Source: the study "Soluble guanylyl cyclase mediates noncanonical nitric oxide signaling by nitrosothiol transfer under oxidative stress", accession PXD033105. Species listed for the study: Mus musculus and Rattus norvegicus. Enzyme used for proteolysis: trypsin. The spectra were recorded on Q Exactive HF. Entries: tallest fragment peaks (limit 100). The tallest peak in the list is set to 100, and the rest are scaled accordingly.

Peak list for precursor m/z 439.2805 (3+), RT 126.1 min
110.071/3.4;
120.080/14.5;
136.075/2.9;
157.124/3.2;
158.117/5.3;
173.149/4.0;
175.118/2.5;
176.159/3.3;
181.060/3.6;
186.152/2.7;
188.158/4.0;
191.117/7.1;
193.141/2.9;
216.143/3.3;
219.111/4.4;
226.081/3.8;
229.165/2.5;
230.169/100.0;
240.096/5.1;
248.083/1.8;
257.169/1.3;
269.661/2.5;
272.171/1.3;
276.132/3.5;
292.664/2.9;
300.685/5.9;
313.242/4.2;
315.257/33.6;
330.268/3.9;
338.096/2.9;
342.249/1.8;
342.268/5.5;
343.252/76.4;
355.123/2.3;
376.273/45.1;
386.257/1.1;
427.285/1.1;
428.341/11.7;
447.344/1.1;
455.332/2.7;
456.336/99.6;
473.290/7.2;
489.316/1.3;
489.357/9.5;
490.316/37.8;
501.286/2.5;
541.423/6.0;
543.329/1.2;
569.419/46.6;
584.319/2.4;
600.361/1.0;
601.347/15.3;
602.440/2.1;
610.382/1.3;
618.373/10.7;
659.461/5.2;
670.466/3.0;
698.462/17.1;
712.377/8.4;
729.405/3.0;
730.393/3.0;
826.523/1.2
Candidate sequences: {"[TMT6plex]-LLIEQNK[TMT6plex]": "confident"}
Modified residues: a TMT 6/10/11-plex tag on the N-terminus and a TMT 6/10/11-plex tag on K7
Chemical formula: C54[13C]8H108N12[15N]2O16
Calculated mass: 1314.8277 Da
Mass error: -6.1 ppm
Intensity explained: 77%
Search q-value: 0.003
Observed mass: 1314.820 Da
Peak identities: 376.273 y1; 490.316 y2; 618.373 y3; 343.252 b1; 456.336 b2; 569.419 b3; 698.462 b4; 826.523 b5; 473.290 y2-NH3; 600.361 y3-H2O; 601.347 y3-NH3; 729.405 y4-H2O; 730.393 y4-NH3; 315.257 a1; 428.341 a2; 541.423 a3; 670.466 a4; 230.169 cleaved tag